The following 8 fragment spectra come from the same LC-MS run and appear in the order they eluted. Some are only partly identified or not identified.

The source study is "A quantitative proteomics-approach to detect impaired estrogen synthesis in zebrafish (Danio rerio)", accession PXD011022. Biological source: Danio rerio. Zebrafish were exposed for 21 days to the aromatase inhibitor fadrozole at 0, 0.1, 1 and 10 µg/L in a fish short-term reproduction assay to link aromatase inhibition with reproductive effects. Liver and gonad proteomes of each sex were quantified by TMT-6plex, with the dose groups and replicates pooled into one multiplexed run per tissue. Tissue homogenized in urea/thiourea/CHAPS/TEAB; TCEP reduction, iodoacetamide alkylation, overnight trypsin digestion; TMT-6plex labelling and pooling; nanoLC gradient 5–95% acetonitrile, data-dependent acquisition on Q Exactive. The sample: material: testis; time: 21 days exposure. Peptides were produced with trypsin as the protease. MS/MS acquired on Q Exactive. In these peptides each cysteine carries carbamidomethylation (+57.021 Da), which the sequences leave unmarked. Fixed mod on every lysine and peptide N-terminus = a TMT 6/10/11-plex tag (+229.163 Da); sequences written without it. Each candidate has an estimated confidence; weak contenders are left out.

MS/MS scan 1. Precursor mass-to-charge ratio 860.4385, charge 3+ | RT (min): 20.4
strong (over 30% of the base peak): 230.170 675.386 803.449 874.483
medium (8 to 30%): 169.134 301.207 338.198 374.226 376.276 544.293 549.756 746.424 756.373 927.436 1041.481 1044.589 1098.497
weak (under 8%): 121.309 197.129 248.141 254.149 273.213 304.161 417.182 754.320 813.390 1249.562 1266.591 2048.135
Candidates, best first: unknown

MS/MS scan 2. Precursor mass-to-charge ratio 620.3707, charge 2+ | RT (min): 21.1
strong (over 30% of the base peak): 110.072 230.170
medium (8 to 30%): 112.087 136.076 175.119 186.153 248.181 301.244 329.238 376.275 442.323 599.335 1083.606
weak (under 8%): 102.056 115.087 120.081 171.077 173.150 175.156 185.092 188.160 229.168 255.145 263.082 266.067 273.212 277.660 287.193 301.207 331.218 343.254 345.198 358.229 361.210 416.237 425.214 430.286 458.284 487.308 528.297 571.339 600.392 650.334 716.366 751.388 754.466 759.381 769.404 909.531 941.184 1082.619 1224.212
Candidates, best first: none found

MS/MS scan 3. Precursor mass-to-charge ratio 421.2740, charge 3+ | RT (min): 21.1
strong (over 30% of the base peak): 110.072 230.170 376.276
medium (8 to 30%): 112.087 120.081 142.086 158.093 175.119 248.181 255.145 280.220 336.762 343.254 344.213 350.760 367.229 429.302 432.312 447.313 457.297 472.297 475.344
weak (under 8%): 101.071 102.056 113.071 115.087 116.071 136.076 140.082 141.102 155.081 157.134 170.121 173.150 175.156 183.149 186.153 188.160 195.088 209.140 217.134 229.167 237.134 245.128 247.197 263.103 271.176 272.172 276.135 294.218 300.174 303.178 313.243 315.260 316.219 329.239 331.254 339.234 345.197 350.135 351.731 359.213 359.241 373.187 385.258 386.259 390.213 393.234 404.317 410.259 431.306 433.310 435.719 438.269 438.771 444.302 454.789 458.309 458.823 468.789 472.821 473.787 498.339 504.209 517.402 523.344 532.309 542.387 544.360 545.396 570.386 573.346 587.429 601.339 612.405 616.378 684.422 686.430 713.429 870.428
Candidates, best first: no confident match

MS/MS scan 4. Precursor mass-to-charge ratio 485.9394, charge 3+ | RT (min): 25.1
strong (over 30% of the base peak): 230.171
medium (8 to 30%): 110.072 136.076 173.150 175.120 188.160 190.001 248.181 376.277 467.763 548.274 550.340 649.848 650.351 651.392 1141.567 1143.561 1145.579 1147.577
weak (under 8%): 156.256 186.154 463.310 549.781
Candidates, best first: unknown

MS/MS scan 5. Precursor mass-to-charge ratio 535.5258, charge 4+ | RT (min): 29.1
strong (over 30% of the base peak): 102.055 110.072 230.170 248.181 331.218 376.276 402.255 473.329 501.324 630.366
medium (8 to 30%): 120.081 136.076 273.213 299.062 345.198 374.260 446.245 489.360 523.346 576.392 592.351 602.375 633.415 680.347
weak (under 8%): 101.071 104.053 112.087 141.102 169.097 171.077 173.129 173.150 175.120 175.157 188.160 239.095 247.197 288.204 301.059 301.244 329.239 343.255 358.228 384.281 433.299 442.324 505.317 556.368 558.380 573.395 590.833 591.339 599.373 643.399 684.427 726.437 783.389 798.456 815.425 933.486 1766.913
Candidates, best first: no reliable match

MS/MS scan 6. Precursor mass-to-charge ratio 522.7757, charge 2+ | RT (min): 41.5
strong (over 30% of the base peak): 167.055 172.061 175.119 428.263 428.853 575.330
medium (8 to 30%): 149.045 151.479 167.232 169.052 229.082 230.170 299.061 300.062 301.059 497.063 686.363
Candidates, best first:
- TPEEPSR, low, 45%
Fragment ions: {"y1": 175.119, "whole tag": 230.170, "b2": 428.263, "b4": 686.363}

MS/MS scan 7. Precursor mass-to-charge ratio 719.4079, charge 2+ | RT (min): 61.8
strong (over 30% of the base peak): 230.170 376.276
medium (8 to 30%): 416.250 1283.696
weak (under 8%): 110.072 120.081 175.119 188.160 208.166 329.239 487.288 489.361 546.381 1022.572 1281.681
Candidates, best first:
- WAFEEGIK, fairly high, 90%
Mods: only the fixed ones
Formula: C63[13C]8H106N12[15N]2O17
Explained intensity: 80%
From protein: Pre-mRNA-processing factor 39 (prpf39, Q1JPZ7)
Fragment ions: {"F immonium": 120.081, "whole tag": 230.170, "y1": 376.276, "b1": 416.250, "b2": 487.288, "y2": 489.361, "y3": 546.381, "y7": 1022.572}

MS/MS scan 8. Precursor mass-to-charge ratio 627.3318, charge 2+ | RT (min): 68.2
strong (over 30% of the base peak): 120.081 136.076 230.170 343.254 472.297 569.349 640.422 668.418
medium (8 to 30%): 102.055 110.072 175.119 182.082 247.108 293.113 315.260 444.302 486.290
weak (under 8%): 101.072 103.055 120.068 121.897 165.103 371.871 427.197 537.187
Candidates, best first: unknown